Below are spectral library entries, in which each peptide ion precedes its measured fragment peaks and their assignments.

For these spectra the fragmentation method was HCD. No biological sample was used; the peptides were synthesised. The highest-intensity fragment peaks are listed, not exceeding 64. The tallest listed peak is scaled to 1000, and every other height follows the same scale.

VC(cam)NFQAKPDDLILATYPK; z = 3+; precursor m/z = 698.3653
110.071; 99,
117.102; 267,
120.081; 263 [F immonium],
129.102; 732 [y1-H2O],
130.086; 118 [y1-NH3],
133.043; 116 [C(cam) immonium],
136.076; 336 [Y immonium],
143.118; 100,
147.113; 260 [y1],
175.119; 157,
183.149; 216,
185.054; 71,
199.180; 89,
200.139; 117,
211.143; 235,
226.155; 183 [y2-H2O],
230.078; 194,
232.111; 142 [a2],
234.124; 85,
243.080; 176,
244.165; 1000 [y2],
260.107; 351 [b2],
262.119; 118,
268.165; 87 [internal LAT-H2O],
269.113; 157,
275.079; 169,
276.131; 100,
283.141; 81,
286.176; 77 [internal LAT],
317.218; 141,
328.113; 100 [internal PDD],
354.202; 90,
373.205; 139,
374.148; 107 [b3],
382.197; 344,
386.215; 113,
390.175; 145 [internal NFQ],
393.138; 84,
407.228; 192 [y3],
422.149; 92 [internal C(cam)NF],
441.195; 151 [internal PDDL],
461.214; 89 [internal NFQA],
476.281; 128,
495.277; 110,
508.279; 163 [y4],
554.285; 116 [internal PDDLI],
579.315; 264 [y5],
591.307; 138,
596.266; 99,
646.366; 223,
666.357; 77,
667.365; 88 [internal PDDLIL],
692.399; 383 [y6],
704.388; 85,
745.898; 81,
759.448; 100,
791.426; 188,
805.495; 112,
830.488; 81,
901.527; 72 [y8-NH3],
904.513; 126,
917.481; 87 [y16++],
1108.591; 104,
1245.667; 334 [y11]
Confidence: confident, 99%

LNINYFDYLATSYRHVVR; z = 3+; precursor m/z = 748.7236
120.081; 38 [F immonium],
129.102; 37,
136.076; 42 [Y immonium],
175.119; 107 [y1],
183.113; 156,
183.149; 26,
200.139; 178 [a2],
211.108; 151 [b2-NH3],
211.144; 27,
228.134; 821 [b2],
250.119; 21 [internal NY-CO],
278.114; 24 [internal NY],
296.197; 56,
341.218; 77 [b3],
342.176; 31 [internal NIN],
346.176; 23,
391.197; 27 [internal INY],
393.213; 52,
426.168; 25 [internal YFD],
438.232; 50 [b4-NH3],
455.261; 38 [b4],
505.240; 29 [internal NINY],
509.282; 27 [y8++],
510.312; 30 [y4],
544.801; 49 [y9++],
556.278; 28,
573.307; 24,
601.343; 50 [y10++],
618.335; 35,
682.875; 383 [y11++],
703.344; 23,
731.379; 41 [y12-H2O++],
737.708; 29,
739.883; 31,
740.389; 379 [y12++],
743.049; 36 [precursor-NH3+++],
743.380; 56 [precursor-NH3+++ iso1],
805.414; 48 [y13-NH3++],
813.923; 745 [y13++],
818.907; 23,
819.420; 21,
886.945; 38 [y14-NH3++],
895.454; 604 [y14++],
899.473; 24,
900.948; 26,
935.455; 42,
943.477; 22 [y15-H2O++],
943.965; 154 [y15-NH3++],
952.478; 1000 [y15++],
953.953; 33,
957.470; 25,
957.965; 103,
965.485; 25,
1000.507; 104 [y16-NH3++],
1009.019; 613 [y16++],
1014.011; 46,
1014.513; 74,
1039.020; 28,
1049.008; 28,
1057.532; 41 [y17-NH3++],
1058.028; 67 [y17-NH3++ iso1],
1066.043; 127 [y17++],
1066.538; 197 [y17++ iso1],
1071.529; 185
Confidence: confident, 99%

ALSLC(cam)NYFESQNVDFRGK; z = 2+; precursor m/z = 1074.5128
120.080; 133 [F immonium],
129.102; 197 [y1-H2O],
131.118; 63,
133.043; 187 [C(cam) immonium],
136.076; 85 [Y immonium],
147.112; 103 [y1],
148.174; 59,
155.118; 60,
157.133; 292 [a2],
173.128; 141 [internal LS-CO],
175.119; 93,
185.128; 386 [b2],
201.123; 104 [internal LS],
210.710; 52,
216.098; 99 [internal SQ],
230.059; 74,
254.150; 355 [b3-H2O],
272.160; 367 [b3],
274.121; 88 [internal LC(cam)],
275.079; 249 [internal C(cam)N],
277.118; 63 [internal FE],
278.115; 61 [internal NY],
287.149; 61,
304.170; 53,
308.038; 60,
324.156; 66,
339.240; 72,
343.208; 59 [y3-NH3],
360.236; 87 [y3],
361.155; 97 [internal SLC(cam)],
367.234; 106 [b4-H2O],
376.769; 57,
378.303; 58,
379.207; 246,
438.145; 157 [internal C(cam)NY],
440.166; 64,
490.277; 128 [y4-NH3],
507.304; 1000 [y4],
581.614; 57,
622.330; 135 [y5],
625.296; 82,
629.739; 63,
731.362; 61,
748.096; 61,
835.441; 130 [y7],
836.432; 59,
855.799; 58,
912.777; 62,
989.872; 60,
1022.454; 57,
1033.491; 71,
1050.519; 324,
1179.589; 152,
1180.567; 117,
1231.259; 58,
1286.565; 63,
1309.622; 87 [y11-NH3],
1326.644; 234 [y11],
1364.830; 61,
1489.704; 93 [y12],
1603.697; 73,
1604.722; 74,
1782.932; 63,
1909.531; 69
Confidence: confident, 99%